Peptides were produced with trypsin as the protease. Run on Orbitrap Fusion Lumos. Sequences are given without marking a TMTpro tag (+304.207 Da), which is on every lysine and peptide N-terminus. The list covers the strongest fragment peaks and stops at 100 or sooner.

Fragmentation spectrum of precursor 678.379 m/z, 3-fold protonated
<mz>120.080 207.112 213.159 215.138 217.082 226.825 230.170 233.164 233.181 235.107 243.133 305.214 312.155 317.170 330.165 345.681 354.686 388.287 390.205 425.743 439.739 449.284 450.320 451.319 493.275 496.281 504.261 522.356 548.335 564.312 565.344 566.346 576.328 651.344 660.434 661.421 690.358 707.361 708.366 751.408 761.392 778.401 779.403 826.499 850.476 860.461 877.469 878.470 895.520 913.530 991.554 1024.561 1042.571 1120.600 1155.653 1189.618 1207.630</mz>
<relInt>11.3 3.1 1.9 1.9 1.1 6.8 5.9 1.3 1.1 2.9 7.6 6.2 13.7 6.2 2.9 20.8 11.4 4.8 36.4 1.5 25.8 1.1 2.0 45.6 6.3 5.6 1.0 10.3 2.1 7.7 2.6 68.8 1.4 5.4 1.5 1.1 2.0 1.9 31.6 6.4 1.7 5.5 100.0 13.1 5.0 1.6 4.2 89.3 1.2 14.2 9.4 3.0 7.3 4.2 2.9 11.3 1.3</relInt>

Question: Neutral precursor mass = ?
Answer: The expression (m/z − 1.00728) × 3 evaluates to 2032.115 Da.

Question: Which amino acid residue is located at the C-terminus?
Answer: Lysine, K.

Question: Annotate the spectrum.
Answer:
120.080	imm F
207.112	internal SF-CO
213.159	internal VI
215.138	internal IE-CO
217.082	internal ES
235.107	internal SF
243.133	internal IE
305.214	cleaved tag
312.155	internal IES-H2O
330.165	internal IES
451.319	y_1
493.275	b_2
548.335	y_2-H2O
564.312	b_3
566.346	y_2
651.344	b_4
661.421	y_3-H2O
690.358	b_5-H2O
708.366	b_5
751.408	a_6
761.392	b_6-H2O
779.403	b_6
826.499	y_4
850.476	a_7
860.461	b_7-H2O
878.470	b_7
895.520	y_5-H2O
913.530	y_5
991.554	b_8
1024.561	y_6-H2O
1042.571	y_6
1120.600	b_9
1155.653	y_7
1189.618	b_10-H2O
1207.630	b_10

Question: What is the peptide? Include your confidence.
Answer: GMASGAVIESFLDK (confidence 0.99)

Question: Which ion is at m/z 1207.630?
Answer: The signal at m/z 1207.630 is annotated b_10: the first 10 residues (GMASGAVIES), charge 1+.

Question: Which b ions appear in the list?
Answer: b2, b3, b4, b5, b6, b7, b8, b9 and b10.

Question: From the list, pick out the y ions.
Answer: y1, y2, y4, y5, y6 and y7.